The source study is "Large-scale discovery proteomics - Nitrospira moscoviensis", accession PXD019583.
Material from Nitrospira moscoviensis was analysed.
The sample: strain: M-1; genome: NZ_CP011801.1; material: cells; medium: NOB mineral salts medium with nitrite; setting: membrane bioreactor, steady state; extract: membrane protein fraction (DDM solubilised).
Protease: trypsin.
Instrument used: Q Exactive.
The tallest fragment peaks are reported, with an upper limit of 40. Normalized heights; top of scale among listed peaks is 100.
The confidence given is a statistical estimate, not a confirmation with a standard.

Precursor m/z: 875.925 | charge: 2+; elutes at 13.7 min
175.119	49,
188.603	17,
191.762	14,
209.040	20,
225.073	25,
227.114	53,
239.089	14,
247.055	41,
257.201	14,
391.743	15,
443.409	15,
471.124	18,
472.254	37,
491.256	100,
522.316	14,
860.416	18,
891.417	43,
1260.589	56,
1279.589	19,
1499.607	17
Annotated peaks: 175.119 -> y1, 227.114 -> b2-17, 472.254 -> b4, 491.256 -> y4, 891.417 -> y8, 1260.589 -> b12, 1279.589 -> y12
Possible sequences: {"SRVEGMVTPSTDQSTR": "90%"}
Mods: none | Chemical formula: C69H119N23O28S | Monoisotopic mass: 1749.8316 Da | Share of listed intensity explained: 60% | Cleavages seen: 4 of 15 | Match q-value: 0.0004 | Protein match: Lipoprotein (NITMOv2_1165, A0A0K2G9E7) | Residues: 88-103 | Observed mass: 1749.835 Da